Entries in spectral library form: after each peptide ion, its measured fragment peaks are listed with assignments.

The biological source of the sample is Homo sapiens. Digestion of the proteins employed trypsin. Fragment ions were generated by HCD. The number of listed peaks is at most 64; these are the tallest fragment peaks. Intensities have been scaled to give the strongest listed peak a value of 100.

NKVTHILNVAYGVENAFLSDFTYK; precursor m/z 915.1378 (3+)
110.071 14 <Imm-H>; 120.081 28 <Imm-F>; 129.102 37 <y1-H2O>; 130.086 11 <y1-NH3>; 136.075 50 <Imm-Y>; 147.113 15 <y1>; 186.123 17 <int. NV-CO>; 207.113 17 <int. AY-CO>
209.091 12; 214.118 19 <int. NV>; 221.090 13 <int. YG>; 226.082 16; 226.117 13 <b2-NH3>; 228.134 16 <int. LN>; 235.107 13 <int. AY>; 239.114 17 <int. TH>
243.145 14 <b2>; 251.149 10 <int. HI>; 285.155 15 <int. NVA>; 292.128 13 <int. AYG>; 292.165 10 <y2-H2O>; 297.118 11; 310.175 35 <y2>; 333.156 10 <int. NAF>
338.182 11 <int. VTH>; 342.213 15 <b3>; 352.197 20 <int. THI>; 363.202 10; 411.223 37 <y3>; 433.171 11; 451.265 11 <int. VTHI>; 460.769 20 <b8^2>
471.220 12; 487.791 11; 496.295 17; 510.303 21 <b9^2>; 540.283 10 <y4-H2O>; 545.821 25 <b10^2>; 558.291 62 <y4>; 574.336 10
580.320 23 <b5>; 627.355 12 <b11^2>; 655.862 39 <b12^2>; 673.317 34 <y5>; 678.393 27; 693.409 23 <b6>; 705.416 11; 705.899 10
760.348 100 <y6>; 777.461 11; 806.489 15 <b7>; 873.434 69 <y7>; 920.527 14 <b8>; 1019.597 24 <b9>; 1020.494 83 <y8>; 1073.616 10 <b10-NH3>
1090.636 30 <b10>; 1091.524 27; 1205.579 33 <y10>; 1253.700 13 <b11>; 1310.721 10 <b12>; 1317.609 11 <y11-NH3>; 1334.626 26 <y11>; 1490.711 19 <y13>
How sure: 0.99